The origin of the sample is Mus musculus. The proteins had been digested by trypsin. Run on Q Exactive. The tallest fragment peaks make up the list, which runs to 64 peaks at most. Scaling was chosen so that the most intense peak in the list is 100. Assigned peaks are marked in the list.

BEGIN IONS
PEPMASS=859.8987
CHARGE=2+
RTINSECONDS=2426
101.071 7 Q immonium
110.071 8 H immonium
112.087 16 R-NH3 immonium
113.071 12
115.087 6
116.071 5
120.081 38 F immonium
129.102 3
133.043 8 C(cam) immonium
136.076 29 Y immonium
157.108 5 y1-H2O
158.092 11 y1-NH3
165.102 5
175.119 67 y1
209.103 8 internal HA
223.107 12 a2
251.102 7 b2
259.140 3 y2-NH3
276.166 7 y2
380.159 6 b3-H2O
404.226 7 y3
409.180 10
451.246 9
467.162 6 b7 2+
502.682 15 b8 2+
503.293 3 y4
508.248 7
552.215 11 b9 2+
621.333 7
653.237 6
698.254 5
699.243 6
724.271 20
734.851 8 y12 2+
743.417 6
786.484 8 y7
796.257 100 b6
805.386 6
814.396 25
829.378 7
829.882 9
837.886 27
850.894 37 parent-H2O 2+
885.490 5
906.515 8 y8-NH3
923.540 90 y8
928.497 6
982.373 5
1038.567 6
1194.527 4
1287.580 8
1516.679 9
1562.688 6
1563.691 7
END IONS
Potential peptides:
1. YSFC(cam)TDHAVLVQTR with a sodium ion in place of a proton (+21.982 Da) (unlocalised), 0.90
Protein's organism: Mus musculus; Neutral mass: 1717.783 Da